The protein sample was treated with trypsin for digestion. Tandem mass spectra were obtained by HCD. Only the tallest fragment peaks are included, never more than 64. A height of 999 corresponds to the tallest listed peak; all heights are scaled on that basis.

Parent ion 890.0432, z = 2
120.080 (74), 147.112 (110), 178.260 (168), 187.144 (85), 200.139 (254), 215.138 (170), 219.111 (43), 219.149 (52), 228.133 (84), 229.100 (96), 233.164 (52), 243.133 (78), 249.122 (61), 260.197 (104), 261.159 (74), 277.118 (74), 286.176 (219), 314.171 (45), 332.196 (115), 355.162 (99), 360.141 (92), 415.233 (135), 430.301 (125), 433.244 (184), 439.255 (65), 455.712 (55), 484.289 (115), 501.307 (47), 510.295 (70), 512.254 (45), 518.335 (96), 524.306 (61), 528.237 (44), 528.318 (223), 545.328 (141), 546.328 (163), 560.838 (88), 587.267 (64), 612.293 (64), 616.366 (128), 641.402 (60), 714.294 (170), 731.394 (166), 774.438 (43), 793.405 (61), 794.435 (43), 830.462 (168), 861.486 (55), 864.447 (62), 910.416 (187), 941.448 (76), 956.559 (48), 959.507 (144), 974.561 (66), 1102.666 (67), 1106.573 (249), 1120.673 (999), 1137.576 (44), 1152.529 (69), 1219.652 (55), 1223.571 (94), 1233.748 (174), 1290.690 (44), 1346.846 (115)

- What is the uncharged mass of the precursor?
  The expression (m/z − 1.00728) × 2 evaluates to 1778.072 Da.

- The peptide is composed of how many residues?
  Number of residues: 16.

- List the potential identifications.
  TLAFLIPAIELLHSLK
P(correct): 99%
Not ruled out: n/a

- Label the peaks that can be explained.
  120.080 is imm F; 147.112 is y(1); 187.144 is a(2); 215.138 is b(2); 219.111 is int AF; 233.164 is int FL-CO; 243.133 is int IE; 260.197 is y(2); 261.159 is int FL; 286.176 is b(3); 314.171 is int AIE; 332.196 is int LAF; 415.233 is b(4)-H2O; 433.244 is b(4); 484.289 is y(4); 518.335 is a(5); 524.306 is int PAIEL; 528.318 is b(5)-H2O; 546.328 is b(5); 560.838 is y(10)++; 641.402 is b(6)-H2O; 1102.666 is y(10)-H2O; 1120.673 is y(10); 1233.748 is y(11); 1346.846 is y(12)

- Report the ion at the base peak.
  mz=1120.673; ion=y(10); description=the last 10 residues (PAIELLHSLK), charge 1+

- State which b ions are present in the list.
  b2, b3, b4 and b5.

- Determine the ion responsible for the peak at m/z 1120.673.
  m/z 1120.673, ion y(10), the last 10 residues (PAIELLHSLK), charge 1+.